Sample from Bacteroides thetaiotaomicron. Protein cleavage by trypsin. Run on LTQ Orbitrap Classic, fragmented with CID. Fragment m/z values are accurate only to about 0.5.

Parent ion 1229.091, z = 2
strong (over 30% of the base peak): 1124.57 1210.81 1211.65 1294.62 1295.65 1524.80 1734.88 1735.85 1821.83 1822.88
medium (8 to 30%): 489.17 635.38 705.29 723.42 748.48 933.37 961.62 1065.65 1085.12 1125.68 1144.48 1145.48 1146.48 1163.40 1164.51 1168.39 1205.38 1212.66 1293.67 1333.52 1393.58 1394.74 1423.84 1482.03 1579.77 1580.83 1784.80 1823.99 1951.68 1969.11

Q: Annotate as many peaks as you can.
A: 635.38 = y5, 748.48 = y6, 961.62 = y8, 1124.57 = y9, 1294.62 = y11, 1423.84 = y12, 1524.80 = y13, 1734.88 = y15, 1821.83 = y16, 1969.11 = y17, 489.17 = b4, 723.42 = b6, 933.37 = b8, 1163.40 = b10, 1333.52 = b12, 705.29 = b6-H2O, 1145.48 = b10-H2O, 1125.68 = y9 isotope, 1164.51 = b10 isotope, 1295.65 = y11 isotope, 1735.85 = y15 isotope

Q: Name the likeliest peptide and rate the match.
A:
1. PEFDFSPITEGIYNVIETEEK (almost certain)

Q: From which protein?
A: DinB family protein (GAO51_29335, A0A6I0PTT8), residues 2 to 22 (other genes whose proteins hold it: 4).

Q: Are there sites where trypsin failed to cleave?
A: No, none.